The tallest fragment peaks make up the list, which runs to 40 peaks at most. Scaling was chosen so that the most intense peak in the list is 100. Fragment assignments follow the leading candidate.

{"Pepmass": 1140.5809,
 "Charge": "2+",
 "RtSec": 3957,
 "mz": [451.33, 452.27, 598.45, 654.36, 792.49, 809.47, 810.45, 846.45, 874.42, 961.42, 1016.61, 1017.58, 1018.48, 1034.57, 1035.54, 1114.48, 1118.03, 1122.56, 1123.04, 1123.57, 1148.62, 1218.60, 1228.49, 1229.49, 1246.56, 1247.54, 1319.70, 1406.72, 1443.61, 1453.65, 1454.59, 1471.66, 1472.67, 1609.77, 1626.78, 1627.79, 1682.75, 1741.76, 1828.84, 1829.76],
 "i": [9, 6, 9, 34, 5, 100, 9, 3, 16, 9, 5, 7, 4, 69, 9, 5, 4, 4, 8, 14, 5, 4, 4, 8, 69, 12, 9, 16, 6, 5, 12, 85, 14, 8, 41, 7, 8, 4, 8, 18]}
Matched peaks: 451.33 (y1); 598.45 (y2); 809.47 (y4); 1034.57 (y6); 1148.62 (y7); 1319.70 (y9); 1406.72 (y10); 1626.78 (y12); 1741.76 (y13); 1828.84 (y14); 452.27 (b1); 654.36 (b3); 874.42 (b5); 961.42 (b6); 1018.48 (b7); 1246.56 (b9); 1471.66 (b11); 1682.75 (b13); 1829.76 (b14); 792.49 (y4-NH3); 1016.61 (y6-H2O); 1017.58 (y6-NH3); 1609.77 (y12-NH3); 1114.48 (b8-H2O); 1228.49 (b9-H2O); 1229.49 (b9-NH3); 1453.65 (b11-H2O); 1454.59 (b11-NH3); 846.45 (a5); 1218.60 (a9); 1443.61 (a11); 810.45 (y4 M+1); 1035.54 (y6 M+1); 1247.54 (b9 M+1); 1472.67 (b11 M+1); 1627.79 (y12 M+1)
Candidate peptides:
  [TMTpro]-FSDGYSGNNPQPNFK[TMTpro] (prob. 99%)
PTMs: a TMTpro tag on the N-terminus and a TMTpro tag on K15 | Molecular formula: C90[13C]14H152N22[15N]4O31 | Calculated mass: 2279.1468 Da | Error: +0.2 ppm | Intensity explained: 96% | Backbone bonds with an ion: 11 of 14 | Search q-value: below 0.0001 | Protein: Cytochrome (KY5_7053c, A0A291QK38)

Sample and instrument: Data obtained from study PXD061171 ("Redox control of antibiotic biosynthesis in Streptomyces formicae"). The analysed material came from Streptomyces formicae. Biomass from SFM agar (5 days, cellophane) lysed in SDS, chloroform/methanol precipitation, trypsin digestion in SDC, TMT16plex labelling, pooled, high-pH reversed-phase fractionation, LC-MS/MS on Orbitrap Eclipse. The sample: material: whole-cell biomass; medium: SFM agar; time: 5 days growth. The protease here was trypsin. Instrument = Orbitrap Eclipse; fragmentation = CID. Fragments were measured at unit resolution, so match them within 0.5 m/z.